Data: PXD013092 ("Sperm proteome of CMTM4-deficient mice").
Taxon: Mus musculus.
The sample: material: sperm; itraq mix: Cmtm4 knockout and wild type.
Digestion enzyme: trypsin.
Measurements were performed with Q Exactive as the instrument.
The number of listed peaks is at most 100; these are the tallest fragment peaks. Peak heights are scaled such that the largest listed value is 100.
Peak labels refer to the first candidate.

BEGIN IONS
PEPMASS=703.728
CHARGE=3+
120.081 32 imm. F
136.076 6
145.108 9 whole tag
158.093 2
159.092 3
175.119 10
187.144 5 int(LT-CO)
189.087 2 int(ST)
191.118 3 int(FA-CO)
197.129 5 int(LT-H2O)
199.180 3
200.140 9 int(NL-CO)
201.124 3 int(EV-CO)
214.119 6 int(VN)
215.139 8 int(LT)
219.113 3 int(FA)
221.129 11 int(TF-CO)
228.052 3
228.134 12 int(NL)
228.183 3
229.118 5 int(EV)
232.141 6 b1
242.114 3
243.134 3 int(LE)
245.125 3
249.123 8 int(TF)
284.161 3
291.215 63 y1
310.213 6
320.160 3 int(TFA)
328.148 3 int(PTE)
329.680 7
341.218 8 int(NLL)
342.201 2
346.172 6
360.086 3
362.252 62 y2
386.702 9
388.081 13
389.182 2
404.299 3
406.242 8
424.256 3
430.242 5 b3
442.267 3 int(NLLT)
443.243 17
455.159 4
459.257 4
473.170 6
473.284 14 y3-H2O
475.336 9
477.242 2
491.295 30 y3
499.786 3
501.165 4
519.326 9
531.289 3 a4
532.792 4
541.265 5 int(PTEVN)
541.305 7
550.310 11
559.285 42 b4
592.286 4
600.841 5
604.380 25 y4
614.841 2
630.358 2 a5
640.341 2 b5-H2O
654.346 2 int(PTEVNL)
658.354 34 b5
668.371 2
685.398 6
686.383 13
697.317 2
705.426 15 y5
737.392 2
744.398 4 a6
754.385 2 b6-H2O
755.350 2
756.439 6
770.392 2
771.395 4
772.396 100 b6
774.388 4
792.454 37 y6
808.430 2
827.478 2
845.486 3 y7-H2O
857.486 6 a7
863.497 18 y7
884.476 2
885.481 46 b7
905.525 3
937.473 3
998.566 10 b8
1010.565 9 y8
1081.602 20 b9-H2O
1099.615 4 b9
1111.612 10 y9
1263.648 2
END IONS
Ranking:
- [+144.1021]-SPTEVNLLTFASTLEAK[+144.1021]	secure
PTMs: an iTRAQ 4-plex tag on the N-terminus and an iTRAQ 4-plex tag on K17
Elemental formula: C89[13C]6H157N21[15N]2O30
Calculated mass: 2108.1609 Da
Intensity explained: 74%
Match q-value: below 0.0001
Organism: Mus musculus
Order not fixed by the main ion series: P2-T3